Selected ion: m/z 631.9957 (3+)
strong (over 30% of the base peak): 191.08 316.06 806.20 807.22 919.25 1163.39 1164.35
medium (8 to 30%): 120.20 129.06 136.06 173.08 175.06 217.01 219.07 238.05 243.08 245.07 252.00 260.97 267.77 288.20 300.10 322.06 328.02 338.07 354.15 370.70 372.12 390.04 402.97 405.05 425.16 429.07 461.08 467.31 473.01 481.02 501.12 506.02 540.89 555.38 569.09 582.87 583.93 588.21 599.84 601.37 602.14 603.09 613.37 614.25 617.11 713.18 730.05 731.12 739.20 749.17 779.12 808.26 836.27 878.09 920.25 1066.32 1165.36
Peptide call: AFVGNQLPFIGFTYYR picked at isotope +1 (high, 90%)
Modifications: none; Elemental formula: C93H129N21O22; Calculated mass: 1891.9621 Da; Bonds covered: 11 of 15; Residues the ladder does not order: A1-F2, V3-Q6
Assignments:
mz,ion
175.06,y1 +R
338.07,y2 +Y
501.12,y3 +Y
602.14,y4 +T
749.17,y5 +F
806.20,y6 +G
919.25,y7 +I
1066.32,y8 +F
1163.39,y9 +P
219.07,b2 +AF
617.11,b6
713.18,b7-NH3
405.05,b8-H2O++
191.08,a2
461.08,a5
807.22,y6 iso1
920.25,y7 iso1

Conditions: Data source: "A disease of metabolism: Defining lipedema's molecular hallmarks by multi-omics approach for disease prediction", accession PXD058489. The sample was prepared from Homo sapiens. The sample: run type: fraction series; material: subcutaneous adipose tissue; fraction: gel slice 1. Digestion of the proteins employed trypsin. The mass spectrometer used for acquisition was Orbitrap Fusion Lumos. Fragments were measured at unit resolution, so match them within 0.5 m/z.